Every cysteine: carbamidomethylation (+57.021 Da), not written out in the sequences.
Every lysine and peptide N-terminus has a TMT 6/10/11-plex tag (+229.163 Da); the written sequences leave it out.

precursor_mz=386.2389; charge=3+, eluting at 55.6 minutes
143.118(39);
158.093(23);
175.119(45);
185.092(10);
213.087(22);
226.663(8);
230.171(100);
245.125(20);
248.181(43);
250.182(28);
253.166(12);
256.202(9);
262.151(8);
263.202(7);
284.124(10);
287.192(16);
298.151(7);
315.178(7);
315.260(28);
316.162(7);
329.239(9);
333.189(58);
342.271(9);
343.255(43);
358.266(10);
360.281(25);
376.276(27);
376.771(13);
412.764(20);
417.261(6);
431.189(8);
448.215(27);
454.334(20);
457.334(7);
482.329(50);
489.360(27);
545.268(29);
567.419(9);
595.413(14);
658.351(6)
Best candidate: LRLPDASR
Probability correct: 0.99
PTMs: only the fixed ones | Chemical formula: C47[13C]4H90N15[15N]O14 | Mass error: +1.9 ppm | Share of listed intensity explained: 65% | Bonds covered: 7 of 7 | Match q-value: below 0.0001 | Protein match: Microtubule-associated protein 1A (Map1a, Q9QYR6) | Organism: Mus musculus | Order not shown by the fragments: none
Marked peaks: 158.093 y1-17, 175.119 y1, 185.092 PD-28 internal, 213.087 PD internal, 230.171 whole tag, 245.125 y2-17, 250.182 b2^2+, 262.151 y2, 284.124 PDA internal, 315.178 y3-18, 315.260 a1, 316.162 y3-17, 333.189 y3, 343.255 b1, 412.764 b5^2+, 431.189 y4-17, 448.215 y4, 482.329 b2-17, 545.268 y5, 595.413 b3-17, 658.351 y6

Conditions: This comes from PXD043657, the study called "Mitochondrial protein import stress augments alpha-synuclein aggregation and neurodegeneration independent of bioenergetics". The specimen is from Mus musculus. Proteolysis was carried out with trypsin. Acquisition instrument: Orbitrap Fusion Lumos.